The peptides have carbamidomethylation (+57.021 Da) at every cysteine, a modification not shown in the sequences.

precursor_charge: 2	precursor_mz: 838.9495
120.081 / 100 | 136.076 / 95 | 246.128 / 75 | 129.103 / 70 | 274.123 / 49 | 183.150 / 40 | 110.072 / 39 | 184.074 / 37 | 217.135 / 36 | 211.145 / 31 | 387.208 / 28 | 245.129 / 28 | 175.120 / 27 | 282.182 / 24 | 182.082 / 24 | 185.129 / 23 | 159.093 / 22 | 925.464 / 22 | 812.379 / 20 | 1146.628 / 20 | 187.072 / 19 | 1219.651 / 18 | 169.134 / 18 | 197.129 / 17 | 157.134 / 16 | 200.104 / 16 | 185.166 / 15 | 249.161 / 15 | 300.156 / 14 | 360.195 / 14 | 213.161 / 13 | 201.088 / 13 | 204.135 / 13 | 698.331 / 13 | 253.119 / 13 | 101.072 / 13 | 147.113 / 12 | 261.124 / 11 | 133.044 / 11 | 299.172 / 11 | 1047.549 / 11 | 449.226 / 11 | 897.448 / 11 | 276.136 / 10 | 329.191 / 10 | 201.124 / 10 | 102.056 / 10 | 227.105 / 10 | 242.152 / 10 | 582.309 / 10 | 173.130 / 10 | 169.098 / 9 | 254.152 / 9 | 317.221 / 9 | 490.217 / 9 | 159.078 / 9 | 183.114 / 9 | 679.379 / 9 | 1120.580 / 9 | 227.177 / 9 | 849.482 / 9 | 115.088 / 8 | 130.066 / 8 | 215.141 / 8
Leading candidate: CLLAGEALGLGYAALGK
Confidence: 0.90
Also possible: none in contention
Modifications: only the fixed ones; Chemical formula: C75H125N19O22S; Bonds covered: 7 of 16; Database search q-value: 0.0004; Source protein: Acyl-CoA dehydrogenase (NCU09885, V5IQA9); Observed mass: 1675.884 Da; Residues whose order the peaks leave open: C1-L2, A4-L8, G9-L10, G11-A14
Fragment annotation: [(102.056, "immonium E"), (129.103, "y(1)-H2O"), (133.044, "a(1)"), (136.076, "immonium Y"), (147.113, "y(1)"), (204.135, "y(2)"), (242.152, "int. LAG"), (246.128, "a(2)"), (274.123, "b(2)"), (317.221, "y(3)"), (387.208, "b(3)"), (679.379, "y(7)"), (849.482, "y(9)")]

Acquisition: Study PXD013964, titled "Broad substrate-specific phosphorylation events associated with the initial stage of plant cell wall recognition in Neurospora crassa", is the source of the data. The biological material was derived from Neurospora crassa. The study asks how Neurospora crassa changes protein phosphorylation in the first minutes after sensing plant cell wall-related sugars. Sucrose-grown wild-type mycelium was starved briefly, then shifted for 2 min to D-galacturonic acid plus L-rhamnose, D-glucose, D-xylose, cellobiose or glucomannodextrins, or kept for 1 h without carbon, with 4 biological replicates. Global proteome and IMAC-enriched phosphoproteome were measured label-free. Sample details: strain: FGSC 2489; genotype: wild type; medium: Vogel's salts, pre-grown on 2% sucrose; treatment: cellobiose; dose: 0.5%; time: 2 minute. Digestion protease: trypsin. Data acquired on Q Exactive.